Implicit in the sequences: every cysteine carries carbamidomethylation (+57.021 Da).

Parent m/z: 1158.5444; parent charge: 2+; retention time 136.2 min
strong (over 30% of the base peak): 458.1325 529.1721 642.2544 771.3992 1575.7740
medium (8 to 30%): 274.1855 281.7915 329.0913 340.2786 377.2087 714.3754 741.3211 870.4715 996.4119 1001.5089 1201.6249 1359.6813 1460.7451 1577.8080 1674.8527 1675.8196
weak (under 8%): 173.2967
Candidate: [Glu->pyro-Glu]-EGCEAIVDTGTSLMVGPVDEVR 0.75
Observed mass: 2315.074 Da
Matched peaks: [(274.1855, "y2"), (714.3754, "y6"), (771.3992, "y7"), (870.4715, "y8"), (1001.5089, "y9"), (1201.6249, "y11"), (1359.6813, "y13"), (1460.7451, "y14"), (1575.7740, "y15"), (1674.8527, "y16"), (329.0913, "b3"), (458.1325, "b4"), (529.1721, "b5"), (642.2544, "b6"), (741.3211, "b7"), (996.4119, "b10-H2O")]

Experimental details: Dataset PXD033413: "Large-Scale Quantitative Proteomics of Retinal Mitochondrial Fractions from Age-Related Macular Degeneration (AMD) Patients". Taxonomy: Homo sapiens. Sample conditions: material: retinal pigment epithelium, organelle-enriched fraction; clinical group: no AMD (Minnesota Grading System stage 1). The protease here was trypsin. Instrument | Orbitrap Fusion Lumos.